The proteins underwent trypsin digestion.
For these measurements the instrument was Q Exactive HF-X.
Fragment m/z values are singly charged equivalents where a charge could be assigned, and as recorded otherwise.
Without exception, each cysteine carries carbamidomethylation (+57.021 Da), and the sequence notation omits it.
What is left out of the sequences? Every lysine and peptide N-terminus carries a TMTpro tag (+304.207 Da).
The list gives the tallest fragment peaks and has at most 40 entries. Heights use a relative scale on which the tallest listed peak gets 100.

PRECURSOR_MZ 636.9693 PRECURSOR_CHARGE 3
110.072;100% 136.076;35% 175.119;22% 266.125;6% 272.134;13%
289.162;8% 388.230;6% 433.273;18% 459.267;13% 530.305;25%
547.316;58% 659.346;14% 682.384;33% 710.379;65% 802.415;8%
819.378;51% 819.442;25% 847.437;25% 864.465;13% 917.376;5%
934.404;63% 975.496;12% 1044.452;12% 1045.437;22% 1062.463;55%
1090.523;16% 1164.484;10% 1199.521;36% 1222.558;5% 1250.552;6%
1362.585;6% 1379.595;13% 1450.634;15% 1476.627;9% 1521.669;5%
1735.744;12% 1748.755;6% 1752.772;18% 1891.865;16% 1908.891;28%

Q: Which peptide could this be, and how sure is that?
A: QNYHQDCEAAVNR, 99%

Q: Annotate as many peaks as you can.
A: 175.119 y1; 289.162 y2; 388.230 y3; 459.267 y4; 530.305 y5; 659.346 y6; 819.378 y7; 934.404 y8; 1062.463 y9; 1199.521 y10; 1362.585 y11; 1476.627 y12; 433.273 b1; 547.316 b2; 710.379 b3; 847.437 b4; 975.496 b5; 1090.523 b6; 1250.552 b7; 1379.595 b8; 1450.634 b9; 1521.669 b10; 272.134 y2-NH3; 917.376 y8-NH3; 1044.452 y9-H2O; 1045.437 y9-NH3; 682.384 a3; 819.442 a4; 1222.558 a7; 1908.891 prec; 266.125 int HQ; 110.072 immonium H; 136.076 immonium Y